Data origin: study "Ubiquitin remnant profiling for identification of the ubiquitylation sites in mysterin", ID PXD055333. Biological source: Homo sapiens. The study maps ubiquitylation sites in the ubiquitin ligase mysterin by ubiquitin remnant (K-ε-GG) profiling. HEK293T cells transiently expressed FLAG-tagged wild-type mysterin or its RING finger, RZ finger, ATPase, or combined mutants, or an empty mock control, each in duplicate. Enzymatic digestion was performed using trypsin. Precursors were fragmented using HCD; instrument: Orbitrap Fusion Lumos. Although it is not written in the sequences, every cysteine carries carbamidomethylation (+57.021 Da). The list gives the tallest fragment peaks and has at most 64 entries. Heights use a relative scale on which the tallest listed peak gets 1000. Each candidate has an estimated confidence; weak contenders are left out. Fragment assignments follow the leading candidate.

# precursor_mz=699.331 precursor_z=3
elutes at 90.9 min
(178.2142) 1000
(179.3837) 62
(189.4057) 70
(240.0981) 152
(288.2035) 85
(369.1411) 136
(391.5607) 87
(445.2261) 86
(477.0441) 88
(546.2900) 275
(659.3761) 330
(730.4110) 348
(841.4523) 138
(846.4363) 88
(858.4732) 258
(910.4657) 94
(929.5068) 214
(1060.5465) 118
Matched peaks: 288.20: y_2 +LR | 546.29: y_4 +EE | 659.38: y_5 +L | 730.41: y_6 +A | 858.47: y_7 +Q | 929.51: y_8 +A | 1060.55: y_9 +M | 240.10: b_2 +(pyro)-QQ | 369.14: b_3 +E | 445.23: int(K(gg)MA)
ID: (pyro)-QQEYDFK(gg)MAQALEELR
Certainty: 99%
Modified residues: cyclisation to pyroglutamate on the N-terminus and a diglycine remnant of ubiquitin on K7
Formula: C91H138N24O31S
Explained intensity: 55%
Protein match: Lamin-B2 (LMNB2, Q03252)
Protein positions: 249-264
Protein's organism: Homo sapiens
Measured neutral mass: 2094.971 Da
Stretches of unproven order: Q1-Q2, Y4-K7, L15-R16